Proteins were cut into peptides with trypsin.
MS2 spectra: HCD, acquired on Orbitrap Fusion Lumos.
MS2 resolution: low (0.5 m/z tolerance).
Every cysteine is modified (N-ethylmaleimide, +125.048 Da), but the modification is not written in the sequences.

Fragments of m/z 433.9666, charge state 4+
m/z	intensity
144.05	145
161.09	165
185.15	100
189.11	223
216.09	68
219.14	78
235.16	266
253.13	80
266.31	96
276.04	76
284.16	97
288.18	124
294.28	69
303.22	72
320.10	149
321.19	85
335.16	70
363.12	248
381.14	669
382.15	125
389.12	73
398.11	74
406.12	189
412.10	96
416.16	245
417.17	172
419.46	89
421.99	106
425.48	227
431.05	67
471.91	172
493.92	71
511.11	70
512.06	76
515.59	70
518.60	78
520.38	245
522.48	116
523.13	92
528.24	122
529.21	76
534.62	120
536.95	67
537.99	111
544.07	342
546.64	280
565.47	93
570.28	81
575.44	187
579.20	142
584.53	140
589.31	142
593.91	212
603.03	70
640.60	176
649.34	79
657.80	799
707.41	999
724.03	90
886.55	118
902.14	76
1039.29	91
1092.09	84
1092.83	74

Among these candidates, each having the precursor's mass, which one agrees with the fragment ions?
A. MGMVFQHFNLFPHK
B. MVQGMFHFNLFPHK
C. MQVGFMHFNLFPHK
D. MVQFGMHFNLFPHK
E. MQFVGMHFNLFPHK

Result: A, MGMVFQHFNLFPHK. Number of matched b and y ions: 21 for A, 14 for B, 13 for C, 13 for D and 13 for E.

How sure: 0.99
What each peak is:
161.09  a_2
189.11  b_2
284.16  y_2
320.10  b_3
363.12  y_3-H2O
381.14  y_3
382.15  y_3 M+1
416.16  b_7²⁺
515.59  y_12³⁺
520.38  y_8²⁺
528.24  y_4
546.64  b_9²⁺
584.53  y_9²⁺
657.80  y_10²⁺
707.41  y_11²⁺